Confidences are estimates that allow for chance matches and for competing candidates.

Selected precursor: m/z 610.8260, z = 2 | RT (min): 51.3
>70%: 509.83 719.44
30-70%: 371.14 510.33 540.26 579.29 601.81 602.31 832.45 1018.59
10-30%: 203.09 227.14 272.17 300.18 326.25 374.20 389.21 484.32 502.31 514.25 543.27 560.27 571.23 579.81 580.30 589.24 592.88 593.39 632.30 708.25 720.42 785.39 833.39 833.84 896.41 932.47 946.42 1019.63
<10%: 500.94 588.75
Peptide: TTWLSEEVKK (99%)
Chemical formula: C55H89N13O18
Precursor mass error: -6.1 ppm
Explained intensity: 58%
Bond coverage: 7 of 9
From protein: Electron transfer flavoprotein subunit alpha (AB1Y20_009893, A0AB34K792)
Location: 187-196
Organism: Prymnesium parvum
Neutral mass: 1219.637 Da
Order not fixed by the main ion series: none
Peak annotations:
203.09 → b2
371.14 → b3-H2O
374.20 → y3
389.21 → b3
484.32 → b4-H2O
500.94 → y8-H2O²⁺
502.31 → b4
509.83 → y8²⁺
560.27 → y9²⁺
571.23 → b5-H2O
589.24 → b5
601.81 → precursor-H2O²⁺
632.30 → y5
719.44 → y6
720.42 → y6 M+1
832.45 → y7
833.39 → y7 M+1
946.42 → b8
1018.59 → y8
1019.63 → y8 M+1

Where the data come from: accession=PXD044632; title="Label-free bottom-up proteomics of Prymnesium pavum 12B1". Sample source (organism): Prymnesium parvum. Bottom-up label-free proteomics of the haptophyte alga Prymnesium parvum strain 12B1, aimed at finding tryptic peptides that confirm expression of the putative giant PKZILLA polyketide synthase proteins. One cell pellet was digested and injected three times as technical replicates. Sample details: strain: 12B1; material: lyophilized cell pellet; extract: tryptic peptides (urea/SDS lysate). The protease here was trypsin. Recorded with CID fragmentation (instrument: Orbitrap Fusion). Fragment tolerance: 0.5 m/z.